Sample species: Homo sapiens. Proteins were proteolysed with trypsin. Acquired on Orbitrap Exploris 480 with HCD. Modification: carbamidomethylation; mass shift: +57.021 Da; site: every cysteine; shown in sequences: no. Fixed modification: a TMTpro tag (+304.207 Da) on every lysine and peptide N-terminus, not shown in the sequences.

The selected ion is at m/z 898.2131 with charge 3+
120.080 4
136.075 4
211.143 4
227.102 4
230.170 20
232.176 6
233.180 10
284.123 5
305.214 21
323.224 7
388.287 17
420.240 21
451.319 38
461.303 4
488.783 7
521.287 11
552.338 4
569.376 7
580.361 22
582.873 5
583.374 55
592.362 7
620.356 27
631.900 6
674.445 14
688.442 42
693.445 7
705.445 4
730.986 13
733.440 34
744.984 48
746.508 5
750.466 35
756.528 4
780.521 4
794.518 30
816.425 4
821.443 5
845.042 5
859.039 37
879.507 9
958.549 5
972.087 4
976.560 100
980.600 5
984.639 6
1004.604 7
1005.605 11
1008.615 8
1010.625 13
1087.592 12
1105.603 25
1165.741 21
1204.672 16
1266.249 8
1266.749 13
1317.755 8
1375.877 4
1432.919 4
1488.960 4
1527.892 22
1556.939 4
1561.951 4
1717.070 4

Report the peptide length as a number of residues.
A total of 16 residues.

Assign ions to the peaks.
PL internal 211.14 | EP internal 227.10 | PEG internal 284.12 | cleaved tag 305.21 | b(1) 420.24 | y(1) 451.32 | y(6)^2 488.78 | b(2) 521.29 | PLLVE internal 552.34 | y(2) 580.36 | b(5)^2 583.37 | a(3) 592.36 | b(3) 620.36 | b(6)^2 631.90 | b(7)^2 688.44 | y(3) 693.45 | a(4) 705.45 | b(4) 733.44 | b(8)^2 744.98 | TVIK internal 746.51 | y(4) 750.47 | IKPL internal 756.53 | b(9)^2 794.52 | b(10)^2 859.04 | y(5) 879.51 | y(6)-H2O 958.55 | b(12)^2 972.09 | y(6) 976.56 | y(12)^2 980.60 | y(7)-H2O 1087.59 | y(7) 1105.60 | b(5) 1165.74 | y(8) 1204.67 | y(9) 1317.76 | b(7) 1375.88 | b(8) 1488.96 | y(11) 1527.89 | b(10) 1717.07

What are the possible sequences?
DTVIKPLLVEPEGLEK (confidence 0.99)

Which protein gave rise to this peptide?
Alpha-2-macroglobulin (A2M, P01023), residues 897 to 912.

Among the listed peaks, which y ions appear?
y1, y2, y3, y4, y5, y6, y7, y8, y9, y11 and y12.